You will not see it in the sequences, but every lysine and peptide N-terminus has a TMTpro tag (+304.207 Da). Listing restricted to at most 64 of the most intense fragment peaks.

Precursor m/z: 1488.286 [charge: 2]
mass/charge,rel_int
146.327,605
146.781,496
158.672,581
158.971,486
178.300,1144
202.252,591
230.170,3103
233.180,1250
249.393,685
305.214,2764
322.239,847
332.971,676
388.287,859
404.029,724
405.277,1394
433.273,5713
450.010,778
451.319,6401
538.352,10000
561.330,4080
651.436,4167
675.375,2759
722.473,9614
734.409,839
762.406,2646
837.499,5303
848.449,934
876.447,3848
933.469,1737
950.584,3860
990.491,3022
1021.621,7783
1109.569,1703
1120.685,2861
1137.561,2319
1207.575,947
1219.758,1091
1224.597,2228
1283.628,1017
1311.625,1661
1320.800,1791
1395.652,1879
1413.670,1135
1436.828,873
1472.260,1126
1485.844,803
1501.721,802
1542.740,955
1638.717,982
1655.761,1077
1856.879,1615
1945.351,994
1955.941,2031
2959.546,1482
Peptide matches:
* QQNSNGGFSSTQDTVVALDALSK [99%]
Monoisotopic mass: 2974.5493 Da
Bonds covered: 20 of 22
Precursor neutral mass: 2974.557 Da
Explained peaks: y2 538.35 | y4 722.47 | y7 1021.62 | y1 451.32 | b1 433.27 | y5 837.50 | y3 651.44 | b2 561.33 | y6 950.58 | b5 876.45 | b7 990.49 | y8 1120.69 | whole tag 305.21 | b3 675.38 | b4 762.41 | b8 1137.56 | b9 1224.60 | b11-NH3 1395.65 | y10 1320.80 | b6 933.47 | a8 1109.57 | b10 1311.63 | a1 405.28 | y9 1219.76 | b13 1655.76 | a10 1283.63 | b13-NH3 1638.72 | b9-NH3 1207.58 | a5 848.45 | a4 734.41

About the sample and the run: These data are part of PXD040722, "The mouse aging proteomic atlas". The sample originates from Mus musculus. Sample details: strain: C57BL/6J; genotype: wild type; mixed in run: ages 6, 15, 24 and 30 months. Digestion: trypsin. Recorded on Orbitrap Fusion Lumos.